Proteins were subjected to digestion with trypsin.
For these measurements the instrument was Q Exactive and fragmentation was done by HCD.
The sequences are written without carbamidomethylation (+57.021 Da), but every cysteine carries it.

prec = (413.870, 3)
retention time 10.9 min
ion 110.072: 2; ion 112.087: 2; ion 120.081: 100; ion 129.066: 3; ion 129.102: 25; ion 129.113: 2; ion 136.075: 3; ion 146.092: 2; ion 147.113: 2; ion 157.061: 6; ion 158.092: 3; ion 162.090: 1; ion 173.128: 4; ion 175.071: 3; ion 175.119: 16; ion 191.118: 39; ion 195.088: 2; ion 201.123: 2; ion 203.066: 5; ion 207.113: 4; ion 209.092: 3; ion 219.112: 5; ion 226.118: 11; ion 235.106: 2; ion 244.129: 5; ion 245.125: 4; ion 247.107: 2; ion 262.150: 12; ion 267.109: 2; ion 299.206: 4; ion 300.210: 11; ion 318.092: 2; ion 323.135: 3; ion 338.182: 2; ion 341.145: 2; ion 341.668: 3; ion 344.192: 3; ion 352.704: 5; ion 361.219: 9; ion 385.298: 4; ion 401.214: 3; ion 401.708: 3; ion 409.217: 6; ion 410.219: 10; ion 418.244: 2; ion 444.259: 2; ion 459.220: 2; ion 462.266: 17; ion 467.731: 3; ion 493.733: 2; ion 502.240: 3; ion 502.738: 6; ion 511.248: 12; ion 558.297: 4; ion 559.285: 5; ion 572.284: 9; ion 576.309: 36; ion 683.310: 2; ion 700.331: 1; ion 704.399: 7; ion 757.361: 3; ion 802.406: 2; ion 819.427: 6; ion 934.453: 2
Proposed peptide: AFSDDKNTVSR
Confidence in the match: very high
Next best: none
Modified residues: none
Calculated monoisotopic mass: 1238.5891 Da
Share of listed intensity explained: 75%
Backbone bonds with an ion: 9 of 10
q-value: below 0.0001
Measured neutral mass: 1238.588 Da
Peaks accounted for: 175.12 y1, 262.15 y2, 361.22 y3, 462.27 y4, 576.31 y5, 704.40 y6, 352.70 y6^2+, 819.43 y7, 410.22 y7^2+, 934.45 y8, 467.73 y8^2+, 511.25 y9^2+, 219.11 b2, 158.09 y1-17, 245.13 y2-17, 344.19 y3-17, 444.26 y4-18, 558.30 y5-18, 559.29 y5-17, 802.41 y7-17, 401.21 y7-18^2+, 401.71 y7-17^2+, 459.22 y8-17^2+, 502.24 y9-18^2+, 502.74 y9-17^2+, 191.12 a2, 173.13 internal TV-28, 175.07 internal SD-28, 201.12 internal TV, 203.07 internal SD, 207.11 internal FS-28, 235.11 internal FS, 244.13 internal DK, 318.09 internal SDD, 112.09 imm. R-17, 120.08 imm. F, 129.11 imm. R